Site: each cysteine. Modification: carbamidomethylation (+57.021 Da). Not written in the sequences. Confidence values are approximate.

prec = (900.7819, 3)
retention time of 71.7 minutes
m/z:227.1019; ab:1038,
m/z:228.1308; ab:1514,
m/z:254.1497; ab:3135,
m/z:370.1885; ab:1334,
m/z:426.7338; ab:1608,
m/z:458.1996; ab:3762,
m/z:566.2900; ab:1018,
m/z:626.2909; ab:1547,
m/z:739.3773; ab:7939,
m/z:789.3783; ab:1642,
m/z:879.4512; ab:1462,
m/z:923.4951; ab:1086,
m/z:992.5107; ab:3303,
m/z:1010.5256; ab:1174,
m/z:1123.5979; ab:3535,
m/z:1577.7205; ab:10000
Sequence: RADDPAILASLPEIDDEALEDLYR (very likely)
Explained intensity: 90%
Bond coverage: 9 of 23
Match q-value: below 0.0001
Measured neutral mass: 2699.324 Da
Marked peaks: int(PE) = 227.10; b7++ = 370.19; b8++ = 426.73; b4 = 458.20; y4 = 566.29; b6 = 626.29; b7 = 739.38; y13++ = 789.38; y7 = 879.45; b9 = 923.50; b10-H2O = 992.51; b10 = 1010.53; b11 = 1123.60; y13 = 1577.72

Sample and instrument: Species sampled: Caulobacter vibrioides. Recorded for this sample: strain: NA1000 derivative; material: cells; extract: anti-FLAG co-immunoprecipitation after formaldehyde crosslinking. Digested with trypsin. Precursors were fragmented using HCD; instrument: Q Exactive Plus.